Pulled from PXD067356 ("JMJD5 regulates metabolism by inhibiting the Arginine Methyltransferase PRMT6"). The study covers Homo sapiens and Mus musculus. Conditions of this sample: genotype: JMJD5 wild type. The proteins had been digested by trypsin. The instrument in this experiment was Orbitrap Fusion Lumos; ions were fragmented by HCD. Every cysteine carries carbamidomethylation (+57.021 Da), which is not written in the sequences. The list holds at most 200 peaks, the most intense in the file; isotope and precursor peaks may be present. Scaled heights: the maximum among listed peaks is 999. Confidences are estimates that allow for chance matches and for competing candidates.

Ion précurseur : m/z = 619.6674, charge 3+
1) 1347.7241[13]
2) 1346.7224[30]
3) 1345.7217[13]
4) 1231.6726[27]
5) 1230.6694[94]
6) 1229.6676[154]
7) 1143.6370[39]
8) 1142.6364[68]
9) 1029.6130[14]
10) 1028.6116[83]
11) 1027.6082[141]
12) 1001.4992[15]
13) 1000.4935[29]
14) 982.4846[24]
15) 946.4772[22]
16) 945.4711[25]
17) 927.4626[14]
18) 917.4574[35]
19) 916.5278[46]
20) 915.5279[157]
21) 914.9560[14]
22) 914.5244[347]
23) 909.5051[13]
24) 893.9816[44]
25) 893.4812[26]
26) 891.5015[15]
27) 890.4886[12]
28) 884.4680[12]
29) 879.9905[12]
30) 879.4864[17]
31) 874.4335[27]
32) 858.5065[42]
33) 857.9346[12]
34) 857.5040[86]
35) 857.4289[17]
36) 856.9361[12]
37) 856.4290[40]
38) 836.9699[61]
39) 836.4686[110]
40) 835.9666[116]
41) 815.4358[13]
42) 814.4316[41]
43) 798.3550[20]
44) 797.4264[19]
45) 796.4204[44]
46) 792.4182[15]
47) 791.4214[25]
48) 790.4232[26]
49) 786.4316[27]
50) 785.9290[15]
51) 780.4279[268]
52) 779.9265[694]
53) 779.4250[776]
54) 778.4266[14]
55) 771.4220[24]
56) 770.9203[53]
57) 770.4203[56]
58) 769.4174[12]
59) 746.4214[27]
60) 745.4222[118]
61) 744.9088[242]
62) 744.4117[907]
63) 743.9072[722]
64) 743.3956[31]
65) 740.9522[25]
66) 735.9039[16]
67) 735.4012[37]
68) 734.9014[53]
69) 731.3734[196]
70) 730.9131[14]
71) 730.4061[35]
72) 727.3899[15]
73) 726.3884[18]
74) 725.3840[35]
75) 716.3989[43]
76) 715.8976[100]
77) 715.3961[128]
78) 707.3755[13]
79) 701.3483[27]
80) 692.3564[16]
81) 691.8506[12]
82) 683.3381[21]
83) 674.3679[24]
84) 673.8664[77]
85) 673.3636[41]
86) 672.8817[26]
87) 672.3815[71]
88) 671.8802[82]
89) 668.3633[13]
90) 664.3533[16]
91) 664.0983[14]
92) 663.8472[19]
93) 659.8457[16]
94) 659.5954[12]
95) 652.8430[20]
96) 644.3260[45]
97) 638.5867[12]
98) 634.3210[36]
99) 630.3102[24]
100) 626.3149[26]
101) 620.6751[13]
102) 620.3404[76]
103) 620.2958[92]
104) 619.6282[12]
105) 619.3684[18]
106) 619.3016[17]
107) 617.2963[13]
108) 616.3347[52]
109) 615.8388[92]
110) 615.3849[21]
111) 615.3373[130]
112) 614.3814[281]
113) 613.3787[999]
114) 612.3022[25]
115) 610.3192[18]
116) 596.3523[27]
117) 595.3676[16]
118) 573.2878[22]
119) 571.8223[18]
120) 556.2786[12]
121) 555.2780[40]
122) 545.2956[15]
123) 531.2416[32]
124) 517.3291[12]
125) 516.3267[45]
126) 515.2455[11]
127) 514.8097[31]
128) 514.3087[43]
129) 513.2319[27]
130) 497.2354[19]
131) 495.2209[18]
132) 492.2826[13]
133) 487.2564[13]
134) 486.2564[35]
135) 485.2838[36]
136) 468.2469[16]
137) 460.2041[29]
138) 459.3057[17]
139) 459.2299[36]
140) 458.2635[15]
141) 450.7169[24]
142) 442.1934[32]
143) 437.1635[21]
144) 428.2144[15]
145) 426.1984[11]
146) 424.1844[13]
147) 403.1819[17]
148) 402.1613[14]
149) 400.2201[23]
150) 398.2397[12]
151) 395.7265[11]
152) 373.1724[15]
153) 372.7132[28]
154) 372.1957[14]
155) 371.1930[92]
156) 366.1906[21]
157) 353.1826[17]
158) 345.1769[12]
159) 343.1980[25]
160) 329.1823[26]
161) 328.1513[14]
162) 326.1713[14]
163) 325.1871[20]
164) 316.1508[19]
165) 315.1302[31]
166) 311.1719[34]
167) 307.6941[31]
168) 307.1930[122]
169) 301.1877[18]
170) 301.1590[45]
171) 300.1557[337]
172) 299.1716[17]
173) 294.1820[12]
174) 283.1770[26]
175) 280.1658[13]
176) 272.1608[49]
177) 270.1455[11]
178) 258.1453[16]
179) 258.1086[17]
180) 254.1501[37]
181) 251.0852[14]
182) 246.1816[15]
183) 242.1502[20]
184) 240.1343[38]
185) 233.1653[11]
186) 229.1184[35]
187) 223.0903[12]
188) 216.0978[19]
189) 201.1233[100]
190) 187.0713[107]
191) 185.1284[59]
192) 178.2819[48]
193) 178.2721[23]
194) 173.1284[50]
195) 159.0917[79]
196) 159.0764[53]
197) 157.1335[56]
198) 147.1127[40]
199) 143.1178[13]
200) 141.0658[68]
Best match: ADIAGSISDLGLMPGGRVK
Confidence in the match: secure
Other possibilities: -
Modifications: none; Monoisotopic mass: 1855.9826 Da; Backbone bonds with an ion: 17 of 18; Protein: Cytoplasmic dynein 2 intermediate chain 1 (DYNC2I1, Q8WVS4); Species: Homo sapiens
Fragment annotation: [(147.1127, "y1"), (246.1816, "y2"), (459.3057, "y4"), (516.3267, "y5"), (613.3787, "y6"), (307.1930, "y6++"), (372.7132, "y7++"), (857.5040, "y8"), (914.5244, "y9"), (1027.6082, "y10"), (514.3087, "y10++"), (1142.6364, "y11"), (571.8223, "y11++"), (1229.6676, "y12"), (615.3373, "y12++"), (671.8802, "y13++"), (715.3961, "y14++"), (743.9072, "y15++"), (779.4250, "y16++"), (835.9666, "y17++"), (893.4812, "y18++"), (187.0713, "b2"), (300.1557, "b3"), (371.1930, "b4"), (428.2144, "b5"), (515.2455, "b6"), (1000.4935, "b11"), (596.3523, "y6-NH3"), (734.9014, "y15-H2O++"), (770.4203, "y16-H2O++"), (884.4680, "y18-H2O++"), (353.1826, "b4-H2O"), (497.2354, "b6-H2O"), (610.3192, "b7-H2O"), (982.4846, "b11-H2O"), (159.0764, "a2"), (272.1608, "a3"), (343.1980, "a4"), (400.2201, "a5"), (157.1335, "int. IA-CO"), (173.1284, "int. SI-CO"), (185.1284, "int. IA"), (201.1233, "int. SI"), (216.0978, "int. AGS"), (229.1184, "int. DI"), (240.1343, "int. GSI-H2O"), (242.1502, "int. IAG"), (258.1453, "int. GSI"), (316.1508, "int. ISD"), (329.1823, "int. IAGS"), (345.1769, "int. GSIS"), (373.1724, "int. SDLG"), (403.1819, "int. SISD"), (301.1590, "b3 iso1"), (307.6941, "y6++ iso1"), (372.1957, "b4 iso1"), (514.8097, "y10++ iso1"), (517.3291, "y5 iso1"), (614.3814, "y6 iso1"), (615.3849, "y6 iso2"), (615.8388, "y12++ iso1"), (616.3347, "y12++ iso2"), (672.3815, "y13++ iso1"), (672.8817, "y13++ iso2"), (715.8976, "y14++ iso1"), (716.3989, "y14++ iso2"), (735.4012, "y15-H2O++ iso1"), (735.9039, "y15-H2O++ iso2"), (744.4117, "y15++ iso1"), (744.9088, "y15++ iso2"), (770.9203, "y16-H2O++ iso1"), (771.4220, "y16-H2O++ iso2"), (779.9265, "y16++ iso1"), (780.4279, "y16++ iso2"), (836.4686, "y17++ iso1"), (836.9699, "y17++ iso2"), (858.5065, "y8 iso1"), (893.9816, "y18++ iso1"), (915.5279, "y9 iso1"), (916.5278, "y9 iso2"), (1001.4992, "b11 iso1"), (1028.6116, "y10 iso1"), (1029.6130, "y10 iso2"), (1143.6370, "y11 iso1"), (1230.6694, "y12 iso1"), (1231.6726, "y12 iso2")]